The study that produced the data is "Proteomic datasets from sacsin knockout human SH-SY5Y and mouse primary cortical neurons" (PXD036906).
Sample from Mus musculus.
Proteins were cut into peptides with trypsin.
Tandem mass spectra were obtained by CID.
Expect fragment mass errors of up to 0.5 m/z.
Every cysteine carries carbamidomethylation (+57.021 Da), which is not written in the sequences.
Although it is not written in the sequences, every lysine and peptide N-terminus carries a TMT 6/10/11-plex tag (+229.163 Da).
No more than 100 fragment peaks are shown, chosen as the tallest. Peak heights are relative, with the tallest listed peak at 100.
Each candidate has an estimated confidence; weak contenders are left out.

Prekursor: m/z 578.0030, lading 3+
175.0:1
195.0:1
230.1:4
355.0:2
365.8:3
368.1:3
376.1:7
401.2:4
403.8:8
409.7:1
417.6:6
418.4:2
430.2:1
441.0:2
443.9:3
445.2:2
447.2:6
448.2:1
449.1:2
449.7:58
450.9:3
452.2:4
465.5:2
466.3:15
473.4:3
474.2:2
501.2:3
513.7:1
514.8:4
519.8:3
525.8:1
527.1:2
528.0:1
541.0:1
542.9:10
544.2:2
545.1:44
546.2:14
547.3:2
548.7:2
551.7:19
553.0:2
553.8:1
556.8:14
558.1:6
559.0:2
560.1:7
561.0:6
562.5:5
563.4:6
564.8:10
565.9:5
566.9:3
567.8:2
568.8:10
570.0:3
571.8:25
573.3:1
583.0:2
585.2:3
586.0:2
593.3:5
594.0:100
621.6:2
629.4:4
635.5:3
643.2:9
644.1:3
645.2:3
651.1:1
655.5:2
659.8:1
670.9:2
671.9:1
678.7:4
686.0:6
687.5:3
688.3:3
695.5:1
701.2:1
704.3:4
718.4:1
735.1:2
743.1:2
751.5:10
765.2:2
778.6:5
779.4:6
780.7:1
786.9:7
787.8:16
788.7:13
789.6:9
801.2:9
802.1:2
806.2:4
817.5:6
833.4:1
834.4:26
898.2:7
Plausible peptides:
  RWYVPPEQAK (confidence 99%)
PTMs: only the fixed ones
Chemical formula: C76[13C]8H128N18[15N]2O19
Theoretical neutral mass: 1730.9874 Da
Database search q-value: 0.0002
Protein: Arf-GAP domain and FG repeat-containing protein 1 (Agfg1, Q8K2K6)
Organism: Mus musculus
Explained peaks:
449.7: y6^2
834.4: b4
466.3: b5^2
801.2: y5
643.2: b8^2
376.1: y1
898.2: y6
447.2: y2
401.2: y5^2
704.3: y4
802.1: y5 isotope
448.2: y2 isotope